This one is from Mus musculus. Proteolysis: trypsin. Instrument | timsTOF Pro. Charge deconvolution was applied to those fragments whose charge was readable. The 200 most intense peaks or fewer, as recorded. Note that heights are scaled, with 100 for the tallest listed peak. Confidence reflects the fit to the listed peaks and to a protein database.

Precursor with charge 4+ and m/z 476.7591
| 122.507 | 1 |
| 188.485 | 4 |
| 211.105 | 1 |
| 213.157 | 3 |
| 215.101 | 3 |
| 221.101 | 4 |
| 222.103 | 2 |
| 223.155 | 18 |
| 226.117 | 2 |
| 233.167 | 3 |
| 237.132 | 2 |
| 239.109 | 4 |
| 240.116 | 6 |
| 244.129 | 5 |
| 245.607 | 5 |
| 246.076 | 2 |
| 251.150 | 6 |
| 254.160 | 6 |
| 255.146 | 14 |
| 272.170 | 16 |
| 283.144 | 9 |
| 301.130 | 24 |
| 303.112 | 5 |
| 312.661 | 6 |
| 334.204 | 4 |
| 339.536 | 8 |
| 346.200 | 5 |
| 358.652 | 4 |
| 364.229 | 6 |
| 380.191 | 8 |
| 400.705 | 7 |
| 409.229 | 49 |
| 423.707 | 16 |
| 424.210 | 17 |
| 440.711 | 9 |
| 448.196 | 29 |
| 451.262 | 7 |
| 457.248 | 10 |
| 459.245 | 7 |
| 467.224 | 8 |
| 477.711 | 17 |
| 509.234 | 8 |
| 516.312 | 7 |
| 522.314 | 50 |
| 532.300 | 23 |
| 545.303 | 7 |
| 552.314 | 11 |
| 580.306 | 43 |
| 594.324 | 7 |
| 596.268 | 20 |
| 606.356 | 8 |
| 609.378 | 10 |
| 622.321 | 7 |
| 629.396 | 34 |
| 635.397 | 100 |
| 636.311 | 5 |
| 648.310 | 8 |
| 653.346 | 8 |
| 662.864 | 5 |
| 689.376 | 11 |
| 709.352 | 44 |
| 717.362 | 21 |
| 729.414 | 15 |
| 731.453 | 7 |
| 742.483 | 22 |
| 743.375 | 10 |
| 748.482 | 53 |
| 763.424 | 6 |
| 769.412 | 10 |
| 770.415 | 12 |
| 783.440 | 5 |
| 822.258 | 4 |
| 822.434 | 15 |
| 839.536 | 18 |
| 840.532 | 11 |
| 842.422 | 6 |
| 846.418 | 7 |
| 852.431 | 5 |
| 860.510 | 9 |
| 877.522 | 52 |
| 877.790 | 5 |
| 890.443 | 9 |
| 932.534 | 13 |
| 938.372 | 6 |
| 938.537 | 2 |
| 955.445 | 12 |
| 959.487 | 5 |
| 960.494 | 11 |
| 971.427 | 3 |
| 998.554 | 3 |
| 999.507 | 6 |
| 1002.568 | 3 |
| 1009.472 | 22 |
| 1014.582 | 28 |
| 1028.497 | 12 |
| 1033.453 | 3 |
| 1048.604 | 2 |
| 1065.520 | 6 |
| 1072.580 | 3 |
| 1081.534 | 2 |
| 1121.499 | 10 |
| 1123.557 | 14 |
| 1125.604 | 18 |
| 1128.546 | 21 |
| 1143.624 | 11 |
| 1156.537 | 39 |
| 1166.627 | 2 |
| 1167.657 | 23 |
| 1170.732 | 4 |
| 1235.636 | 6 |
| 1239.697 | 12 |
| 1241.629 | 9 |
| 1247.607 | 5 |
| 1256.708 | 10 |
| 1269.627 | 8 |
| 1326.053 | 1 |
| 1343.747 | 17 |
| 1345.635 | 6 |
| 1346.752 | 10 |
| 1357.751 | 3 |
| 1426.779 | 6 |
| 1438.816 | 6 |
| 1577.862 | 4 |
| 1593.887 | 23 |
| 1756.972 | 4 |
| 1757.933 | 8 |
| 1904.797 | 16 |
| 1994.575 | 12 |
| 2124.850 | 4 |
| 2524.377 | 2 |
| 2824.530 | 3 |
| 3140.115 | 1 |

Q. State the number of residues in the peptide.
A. 15 amino acid residues.

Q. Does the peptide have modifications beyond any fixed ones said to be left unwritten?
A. No reportable modification.

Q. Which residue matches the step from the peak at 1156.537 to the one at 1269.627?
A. The gap amounts to 113.090; the matching residue is leucine or isoleucine (L/I) at residue mass 113.084.

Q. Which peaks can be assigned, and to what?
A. {"272.170": "y2 +PR", "409.229": "y3 +H", "522.314": "y4 +L", "635.397": "y5 +L", "748.482": "y6 +I", "877.522": "y7 +E", "1014.582": "y8 +H", "1143.624": "y9 +E", "1256.708": "y10 +L", "1343.747": "y11 +S", "1593.887": "y13 +HI", "448.196": "b3 +FYH", "648.310": "b5 +IS", "890.443": "b7 +LE", "1156.537": "b9 +HE", "1269.627": "b10 +I", "254.160": "y2-H2O", "255.146": "y2-NH3", "731.453": "y6-NH3", "1125.604": "y9-H2O", "1239.697": "y10-NH3", "1438.816": "y12-H2O", "743.375": "b6-H2O", "283.144": "a2", "1128.546": "a9", "1241.629": "a10", "223.155": "internal HI-CO", "251.150": "internal HI", "301.130": "internal YH", "380.191": "internal LEH", "451.262": "internal HISL", "467.224": "internal SLEH", "509.234": "internal LEHE"}

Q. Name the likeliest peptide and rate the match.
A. {"FYHISLEHEILLHPR": 0.99}

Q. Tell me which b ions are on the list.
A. b3, b5, b7, b9 and b10.

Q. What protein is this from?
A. DNA-directed RNA polymerase II subunit RPB7 (Polr2g, P62488), residues 2 to 16.

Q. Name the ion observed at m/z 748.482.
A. The peak at m/z 748.482 is the ion y6, which here means the last 6 residues (ILLHPR), charge 1+.